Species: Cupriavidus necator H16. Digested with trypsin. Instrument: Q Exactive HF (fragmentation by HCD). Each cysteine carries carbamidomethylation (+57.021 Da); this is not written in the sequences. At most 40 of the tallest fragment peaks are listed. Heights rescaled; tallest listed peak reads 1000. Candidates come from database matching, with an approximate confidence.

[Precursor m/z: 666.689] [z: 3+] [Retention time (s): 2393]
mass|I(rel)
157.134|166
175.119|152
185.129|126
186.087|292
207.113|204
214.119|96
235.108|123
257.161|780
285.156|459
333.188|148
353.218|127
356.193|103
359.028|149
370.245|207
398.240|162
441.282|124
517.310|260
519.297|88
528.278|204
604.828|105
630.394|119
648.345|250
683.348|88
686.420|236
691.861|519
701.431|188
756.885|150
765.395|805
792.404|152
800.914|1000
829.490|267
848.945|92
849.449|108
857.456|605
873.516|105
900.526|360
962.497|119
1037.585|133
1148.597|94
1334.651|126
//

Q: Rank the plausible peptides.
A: AGGVLAFSSGNHAQAIALSAR
Match probability: 99%

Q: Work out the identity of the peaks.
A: 157.134 (internal LA-CO); 175.119 (y1); 185.129 (internal LA); 186.087 (b3); 207.113 (internal FS-CO); 214.119 (internal GGV); 235.108 (internal FS); 257.161 (a4); 285.156 (b4); 333.188 (y3); 370.245 (a5); 398.240 (b5); 517.310 (y5); 519.297 (y10 2+); 604.828 (y12 2+); 630.394 (y6); 648.345 (y13 2+); 683.348 (y14-NH3 2+); 691.861 (y14 2+); 701.431 (y7); 756.885 (y15-NH3 2+); 765.395 (y15 2+); 792.404 (y16-NH3 2+); 800.914 (y16 2+); 829.490 (y8); 848.945 (y17-NH3 2+); 849.449 (y17-NH3 2+ isotope); 857.456 (y17 2+); 900.526 (y9); 1037.585 (y10)

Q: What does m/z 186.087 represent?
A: m/z 186.087 represents b3, namely the first 3 residues (AGG), charge 1+.

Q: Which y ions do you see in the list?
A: y1, y3, y5, y6, y7, y8, y9, y10, y12, y13, y14, y15, y16 and y17.

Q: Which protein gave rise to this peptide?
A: Threo-3-hydroxy-L-aspartate ammonia-lyase (tdcB, Q0K3S3), residues 72 to 92.